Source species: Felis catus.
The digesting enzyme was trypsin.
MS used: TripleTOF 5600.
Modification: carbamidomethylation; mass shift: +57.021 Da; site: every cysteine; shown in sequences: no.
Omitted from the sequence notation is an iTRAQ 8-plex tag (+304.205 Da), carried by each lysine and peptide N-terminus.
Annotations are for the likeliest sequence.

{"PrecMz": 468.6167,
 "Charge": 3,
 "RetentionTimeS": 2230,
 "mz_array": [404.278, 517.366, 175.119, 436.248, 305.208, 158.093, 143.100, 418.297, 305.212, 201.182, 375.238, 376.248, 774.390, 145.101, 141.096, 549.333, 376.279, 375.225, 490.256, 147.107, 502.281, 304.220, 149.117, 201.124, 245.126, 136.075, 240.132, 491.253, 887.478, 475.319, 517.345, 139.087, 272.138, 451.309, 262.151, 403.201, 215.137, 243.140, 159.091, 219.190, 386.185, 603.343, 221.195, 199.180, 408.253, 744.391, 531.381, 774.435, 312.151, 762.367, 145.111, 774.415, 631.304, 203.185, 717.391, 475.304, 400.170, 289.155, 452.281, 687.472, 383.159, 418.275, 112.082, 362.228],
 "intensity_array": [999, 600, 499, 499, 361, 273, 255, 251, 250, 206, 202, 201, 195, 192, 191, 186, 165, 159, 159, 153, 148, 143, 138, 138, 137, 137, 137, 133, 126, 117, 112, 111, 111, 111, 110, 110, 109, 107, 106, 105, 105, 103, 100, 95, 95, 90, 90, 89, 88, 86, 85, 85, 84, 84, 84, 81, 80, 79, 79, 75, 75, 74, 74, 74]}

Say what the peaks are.
404.278: b1, 517.366: b2, 175.119: y1, 158.093: y1-NH3, 305.212: intact tag, 375.238: y3, 376.279: a1, 490.256: y4, 245.126: y2-NH3, 887.478: y8, 262.151: y2, 603.343: y5, 774.415: y7, 717.391: y6, 687.472: b4

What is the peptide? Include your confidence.
- VLIGNIDLSR - 99%

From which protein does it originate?
X-prolyl aminopeptidase 2 (XPNPEP2, A0ABI7W527), residues 483 to 492.

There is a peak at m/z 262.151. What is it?
At m/z 262.151 the ion is y2, which denotes the last 2 residues (SR), charge 1+.

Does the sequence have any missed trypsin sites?
No site was missed.

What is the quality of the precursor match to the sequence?
Taking 468.6223 as the calculated m/z, the error equals -11.9 ppm.